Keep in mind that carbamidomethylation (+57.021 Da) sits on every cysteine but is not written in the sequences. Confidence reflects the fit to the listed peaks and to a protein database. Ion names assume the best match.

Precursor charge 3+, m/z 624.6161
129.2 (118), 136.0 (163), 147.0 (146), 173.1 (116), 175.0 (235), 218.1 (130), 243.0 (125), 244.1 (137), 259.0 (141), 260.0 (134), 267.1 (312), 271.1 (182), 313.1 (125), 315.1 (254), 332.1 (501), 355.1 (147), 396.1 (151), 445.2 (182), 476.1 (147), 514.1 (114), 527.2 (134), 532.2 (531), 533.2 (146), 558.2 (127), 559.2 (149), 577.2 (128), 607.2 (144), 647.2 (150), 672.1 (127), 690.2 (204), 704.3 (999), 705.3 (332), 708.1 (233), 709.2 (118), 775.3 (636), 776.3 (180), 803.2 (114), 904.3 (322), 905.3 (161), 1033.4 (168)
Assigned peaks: immonium Y (136.0), y1 (147.0), y2 (218.1), a2 (267.1), y3-NH3 (315.1), y3 (332.1), y4 (445.2), y5 (532.2), y5 iso1 (533.2), b6-H2O (607.2), y6 (647.2), y7 (704.3), y7 iso1 (705.3), b7-H2O (708.1), y8 (775.3), y8 iso1 (776.3), y9 (904.3), y9 iso1 (905.3), y10 (1033.4)
ID: MYN(+0.98)GGTTLEEAGDSINAK
Probability: 0.85
Other contenders: nothing close
Monoisotopic mass: 1870.8255 Da; Error: +0.5 ppm; Matched intensity: 66%; Backbone bonds with an ion: 10 of 17; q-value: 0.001; Taxon: Trichodesmium erythraeum; Precursor neutral mass: 1870.826 Da; Stretches of unproven order: M1-L8

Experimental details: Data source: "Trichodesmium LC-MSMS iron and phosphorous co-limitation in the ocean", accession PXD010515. Sample species: Trichodesmium erythraeum IMS101. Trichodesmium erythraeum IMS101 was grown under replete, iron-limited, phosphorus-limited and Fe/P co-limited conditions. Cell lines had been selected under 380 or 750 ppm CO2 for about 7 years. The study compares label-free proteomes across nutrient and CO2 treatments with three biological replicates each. The sample: strain: IMS101. Proteolysis was carried out with trypsin. For these measurements the instrument was Orbitrap Fusion. MS2 resolution: low (0.5 m/z tolerance).